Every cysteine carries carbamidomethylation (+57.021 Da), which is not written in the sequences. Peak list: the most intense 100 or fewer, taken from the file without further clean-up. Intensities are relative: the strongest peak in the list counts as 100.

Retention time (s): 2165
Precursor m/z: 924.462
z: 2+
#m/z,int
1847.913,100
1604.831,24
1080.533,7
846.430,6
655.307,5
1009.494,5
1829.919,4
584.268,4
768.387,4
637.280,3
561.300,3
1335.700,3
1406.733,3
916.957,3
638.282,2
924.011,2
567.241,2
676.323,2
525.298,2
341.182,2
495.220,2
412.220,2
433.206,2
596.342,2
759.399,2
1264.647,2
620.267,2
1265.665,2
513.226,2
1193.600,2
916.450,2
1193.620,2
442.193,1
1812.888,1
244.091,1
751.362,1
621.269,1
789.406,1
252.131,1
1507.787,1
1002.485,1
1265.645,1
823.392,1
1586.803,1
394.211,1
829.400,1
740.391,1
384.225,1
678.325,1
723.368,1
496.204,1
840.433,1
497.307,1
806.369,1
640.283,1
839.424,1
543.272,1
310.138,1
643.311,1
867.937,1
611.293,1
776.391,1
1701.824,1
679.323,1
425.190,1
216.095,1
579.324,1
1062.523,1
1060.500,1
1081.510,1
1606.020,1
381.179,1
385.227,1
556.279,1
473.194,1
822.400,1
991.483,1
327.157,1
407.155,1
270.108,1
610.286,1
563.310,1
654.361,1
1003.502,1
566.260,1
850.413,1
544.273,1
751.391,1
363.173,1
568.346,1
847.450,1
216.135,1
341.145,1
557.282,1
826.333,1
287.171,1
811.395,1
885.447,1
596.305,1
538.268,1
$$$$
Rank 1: NEPTAAALAYGLDKNDGK
Certainty: high, 99%
Mods: none
Elemental formula: C79H126N22O29
Bonds covered: 14 of 17
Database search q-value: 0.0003
Source protein: Chaperone protein DnaK (dnaK, P20442)
Position in protein: 170-187
Protein's organism: Caulobacter vibrioides
Observed mass: 1846.909 Da
Peptide ends: one end was not made by the enzyme
Fragment annotation: 433.206 -> y4 | 561.300 -> y5 | 676.323 -> y6 | 789.406 -> y7 | 846.430 -> y8 | 1009.494 -> y9 | 1080.533 -> y10 | 1193.620 -> y11 | 1264.647 -> y12 | 1335.700 -> y13 | 1406.733 -> y14 | 1507.787 -> y15 | 1604.831 -> y16 | 244.091 -> b2 | 341.145 -> b3 | 442.193 -> b4 | 513.226 -> b5 | 584.268 -> b6 | 655.307 -> b7 | 768.387 -> b8 | 839.424 -> b9 | 1002.485 -> b10 | 1701.824 -> b17 | 829.400 -> y8-17 | 991.483 -> y9-18 | 1062.523 -> y10-18 | 1586.803 -> y16-18 | 495.220 -> b5-18 | 496.204 -> b5-17 | 566.260 -> b6-18 | 567.241 -> b6-17 | 751.362 -> b8-17 | 822.400 -> b9-17 | 216.095 -> a2 | 740.391 -> a8 | 1847.913 -> parent | 341.182 -> int(PTAA) | 412.220 -> int(PTAAA) | 1265.645 -> y12 M+1

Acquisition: Sample source (organism): Caulobacter vibrioides NA1000. The study examines how Caulobacter vibrioides delivers copper to its aa3-type and cbb3-type cytochrome c oxidases, including the roles of the FixI ATPase, the PccA chaperone, CtaG and the outer membrane receptor TccA. Label-free proteomics compared whole-cell proteomes of wild type and Cu-trafficking or oxidase mutants, and of cells grown aerobically or microaerobically in PYE medium. The sample: strain: NA1000; material: whole cells. For digestion, trypsin was used. MS/MS acquired on timsTOF Pro.